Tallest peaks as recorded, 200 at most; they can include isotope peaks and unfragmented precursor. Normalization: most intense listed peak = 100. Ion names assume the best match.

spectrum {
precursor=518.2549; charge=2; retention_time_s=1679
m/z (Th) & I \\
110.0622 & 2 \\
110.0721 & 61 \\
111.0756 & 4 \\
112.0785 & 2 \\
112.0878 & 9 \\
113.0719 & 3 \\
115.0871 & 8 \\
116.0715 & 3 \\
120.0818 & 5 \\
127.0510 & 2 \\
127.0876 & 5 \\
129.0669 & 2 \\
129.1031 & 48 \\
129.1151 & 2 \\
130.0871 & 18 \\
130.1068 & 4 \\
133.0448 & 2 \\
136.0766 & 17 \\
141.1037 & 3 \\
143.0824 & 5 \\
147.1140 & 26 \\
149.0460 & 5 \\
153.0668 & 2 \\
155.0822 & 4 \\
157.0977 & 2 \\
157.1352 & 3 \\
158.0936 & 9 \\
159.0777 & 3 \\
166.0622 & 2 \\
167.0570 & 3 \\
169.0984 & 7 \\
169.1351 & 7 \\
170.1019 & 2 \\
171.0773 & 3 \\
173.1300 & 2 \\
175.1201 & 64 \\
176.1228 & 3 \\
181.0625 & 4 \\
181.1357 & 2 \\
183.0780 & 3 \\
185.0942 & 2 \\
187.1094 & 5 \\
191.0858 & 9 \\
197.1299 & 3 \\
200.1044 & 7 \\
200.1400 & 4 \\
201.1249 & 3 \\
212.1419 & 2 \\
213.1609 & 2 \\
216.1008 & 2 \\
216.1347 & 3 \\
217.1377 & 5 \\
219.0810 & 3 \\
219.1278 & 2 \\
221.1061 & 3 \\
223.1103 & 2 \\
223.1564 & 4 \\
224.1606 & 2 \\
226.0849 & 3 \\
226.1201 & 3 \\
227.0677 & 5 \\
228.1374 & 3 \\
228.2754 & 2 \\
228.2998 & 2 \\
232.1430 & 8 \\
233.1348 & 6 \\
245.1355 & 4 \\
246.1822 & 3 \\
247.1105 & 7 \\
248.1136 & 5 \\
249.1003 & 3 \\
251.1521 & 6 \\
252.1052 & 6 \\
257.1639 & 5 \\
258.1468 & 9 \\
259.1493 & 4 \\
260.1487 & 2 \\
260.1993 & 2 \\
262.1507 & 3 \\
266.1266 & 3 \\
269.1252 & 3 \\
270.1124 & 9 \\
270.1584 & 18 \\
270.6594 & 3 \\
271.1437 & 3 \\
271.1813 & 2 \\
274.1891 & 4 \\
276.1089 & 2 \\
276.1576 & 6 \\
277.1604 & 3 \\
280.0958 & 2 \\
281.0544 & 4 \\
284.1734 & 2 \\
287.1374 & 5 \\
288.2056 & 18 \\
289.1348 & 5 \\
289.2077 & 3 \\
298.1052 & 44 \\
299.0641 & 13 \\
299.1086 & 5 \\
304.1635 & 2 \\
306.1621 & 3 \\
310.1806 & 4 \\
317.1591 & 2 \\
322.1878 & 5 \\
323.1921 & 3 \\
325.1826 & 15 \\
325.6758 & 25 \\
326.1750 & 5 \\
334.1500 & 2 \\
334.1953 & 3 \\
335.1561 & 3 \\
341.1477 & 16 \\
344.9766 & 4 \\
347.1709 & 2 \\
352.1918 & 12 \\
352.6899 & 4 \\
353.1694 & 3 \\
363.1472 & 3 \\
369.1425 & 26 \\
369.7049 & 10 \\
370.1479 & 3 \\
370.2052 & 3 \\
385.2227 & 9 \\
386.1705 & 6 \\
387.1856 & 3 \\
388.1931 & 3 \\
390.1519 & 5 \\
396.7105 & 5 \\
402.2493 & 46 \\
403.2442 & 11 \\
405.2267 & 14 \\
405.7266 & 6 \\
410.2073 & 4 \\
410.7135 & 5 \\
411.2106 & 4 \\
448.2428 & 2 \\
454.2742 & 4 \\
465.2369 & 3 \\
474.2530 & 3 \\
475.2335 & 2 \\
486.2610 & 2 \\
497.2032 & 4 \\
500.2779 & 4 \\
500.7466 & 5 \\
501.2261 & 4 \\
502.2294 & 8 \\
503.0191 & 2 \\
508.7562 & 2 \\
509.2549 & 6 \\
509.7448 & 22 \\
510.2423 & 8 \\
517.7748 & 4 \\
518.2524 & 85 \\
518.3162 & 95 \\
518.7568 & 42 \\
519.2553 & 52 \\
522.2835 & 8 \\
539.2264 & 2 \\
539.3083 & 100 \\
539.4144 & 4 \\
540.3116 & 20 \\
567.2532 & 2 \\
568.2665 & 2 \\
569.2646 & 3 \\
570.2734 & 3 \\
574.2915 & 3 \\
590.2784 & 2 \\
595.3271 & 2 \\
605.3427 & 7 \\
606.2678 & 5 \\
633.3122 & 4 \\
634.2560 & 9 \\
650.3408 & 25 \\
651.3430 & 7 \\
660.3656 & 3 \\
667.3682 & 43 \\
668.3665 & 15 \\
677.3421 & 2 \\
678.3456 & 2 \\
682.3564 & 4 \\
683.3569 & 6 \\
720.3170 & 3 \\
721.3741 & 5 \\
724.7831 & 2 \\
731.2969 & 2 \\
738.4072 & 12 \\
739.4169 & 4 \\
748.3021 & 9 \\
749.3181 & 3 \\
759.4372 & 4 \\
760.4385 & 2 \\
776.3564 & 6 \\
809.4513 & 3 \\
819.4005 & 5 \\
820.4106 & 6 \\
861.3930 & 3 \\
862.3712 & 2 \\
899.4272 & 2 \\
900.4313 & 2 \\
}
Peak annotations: y1+ +R at 175.1201, y2+ +L at 288.2056, y3+ +N at 402.2493, y4+ +H at 539.3083, y4++ at 270.1584, y5+ +Q at 667.3682, y6+ +A at 738.4072, y6++ at 369.7049, y7+ +A at 809.4513, y7++ at 405.2267, b2+ +(pyro)-QD at 227.0677, b3+ +A at 298.1052, b4+ +A at 369.1425, b5+ +Q at 497.2032, b6+ +H at 634.2560, b7+ +N at 748.3021, b8+ +L at 861.3930, y1-NH3+ at 158.0936, y2-NH3+ at 271.1813, y3-NH3+ at 385.2227, y4-NH3+ at 522.2835, y5-NH3+ at 650.3408, y5-NH3++ at 325.6758, y6-NH3+ at 721.3741, y7-NH3++ at 396.7105, b3-H2O+ at 280.0958, a3+ at 270.1124, a4+ at 341.1477, a6+ at 606.2678, prec-H2O++ at 509.2549, prec-NH3++ at 509.7448, prec++ at 518.2524, int(AA-CO) at 115.0871, int(AA) at 143.0824, int(AQ) at 200.1044, int(NL-CO) at 200.1400, int(NL) at 228.1374, int(QH) at 266.1266, int(AAQ) at 271.1437, int(DAAQ) at 386.1705, immonium H at 110.0721, immonium R-NH3 at 112.0878, immonium R at 129.1151, immonium H M+1 at 111.0756, y1+ M+1 at 176.1228, y4++ M+1 at 270.6594, y2+ M+1 at 289.2077, b3+ M+1 at 299.1086, y5-NH3++ M+1 at 326.1750, b4+ M+1 at 370.1479, y6++ M+1 at 370.2052, y7++ M+1 at 405.7266, prec-NH3++ M+1 at 510.2423, prec++ M+1 at 518.7568, prec++ M+2 at 519.2553, y4+ M+1 at 540.3116, y5-NH3+ M+1 at 651.3430, y5+ M+1 at 668.3665, y6+ M+1 at 739.4169
Best match: (pyro)-QDAAQHNLR
Reliability: high
Calculated mass: 1034.4894 Da
Bonds covered: 7 of 8
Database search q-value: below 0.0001
Neutral mass: 1034.495 Da

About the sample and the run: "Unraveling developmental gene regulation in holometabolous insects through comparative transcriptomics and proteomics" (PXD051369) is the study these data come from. Derived from Bombyx mori. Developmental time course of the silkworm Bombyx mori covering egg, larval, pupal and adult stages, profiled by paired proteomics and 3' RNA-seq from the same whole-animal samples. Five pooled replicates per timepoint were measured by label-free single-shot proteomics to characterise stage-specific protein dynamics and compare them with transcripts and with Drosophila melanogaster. Experimental condition: material: whole animal; time: egg, freshly laid (white); stage: egg. The enzyme used for digestion was trypsin. The instrument was Orbitrap Exploris 480, and the fragmentation method was HCD.